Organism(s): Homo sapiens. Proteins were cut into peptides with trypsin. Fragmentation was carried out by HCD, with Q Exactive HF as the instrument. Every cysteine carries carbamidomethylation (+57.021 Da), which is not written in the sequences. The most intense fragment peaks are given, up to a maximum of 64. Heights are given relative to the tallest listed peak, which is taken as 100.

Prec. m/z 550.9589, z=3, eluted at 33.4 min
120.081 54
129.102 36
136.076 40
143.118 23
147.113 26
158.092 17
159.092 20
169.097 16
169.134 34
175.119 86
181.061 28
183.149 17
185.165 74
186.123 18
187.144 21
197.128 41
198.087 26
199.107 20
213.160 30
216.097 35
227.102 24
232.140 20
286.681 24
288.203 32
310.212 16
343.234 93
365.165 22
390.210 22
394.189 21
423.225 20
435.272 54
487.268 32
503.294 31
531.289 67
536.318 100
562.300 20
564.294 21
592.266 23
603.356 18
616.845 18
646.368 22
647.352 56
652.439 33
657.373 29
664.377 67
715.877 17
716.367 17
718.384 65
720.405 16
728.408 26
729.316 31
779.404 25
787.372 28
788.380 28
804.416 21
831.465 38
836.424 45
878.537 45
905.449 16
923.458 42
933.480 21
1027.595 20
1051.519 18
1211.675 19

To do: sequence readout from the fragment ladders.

For precursor m/z 550.9589 and charge 3+: neutral mass 1649.855 Da.

The y-ion series, read from the C-terminus, with a start of 19.018 (water plus a proton):
y1 175.119: +156.101 = R
y2 288.203: +113.084 = L/I
y3 435.272: +147.069 = F
y4 536.318: +101.046 = T
y5 664.377: +128.059 = Q
y6 779.404: +115.027 = D
y7 836.424: +57.020 = G
y8 923.458: +87.034 = S
y? 1051.519: +128.061 = maybe Q, or A + G; order not shown
The last y ion falls 599.34 short of MH+, which corresponds to a gap of unknown composition

Reading the b ions from the N-terminus, with a proton (1.007) as the start:
b? 487.268: +486.261 = a gap of unknown composition
b? 657.373: +170.105 = maybe A + V, or G + L/I; order not shown
b? 728.408: +71.035 = A

From b 487.268, y 1051.519 and the neutral mass: 113.08 = L/I
From b 657.373, y 1051.519 and the neutral mass: 57.02 = G

Reading, N- to C-terminus: {486.261}LGASGDQTFLR (unresolved stretches are given as masses). Mass does not tell L from I, so L stands for either.

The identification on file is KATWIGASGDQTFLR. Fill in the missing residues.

- KATW: calculated 486.259, observed 486.261
Total: 1649.853 Da calculated, 1649.855 Da from the precursor.

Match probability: 0.99
Peaks accounted for:
536.318  y4
175.119  y1
664.377  y5
647.352  y5-NH3
120.081  Imm-F
435.272  y3
836.424  y7
923.458  y8
216.097  internal-GAS
288.203  y2
487.268  b4
657.373  b6
728.408  b7
198.087  internal-GAS-H2O
779.404  y6
646.368  y5-H2O
390.210  y6++
159.092  Imm-W
1051.519  y10
158.092  y1-NH3
905.449  y8-H2O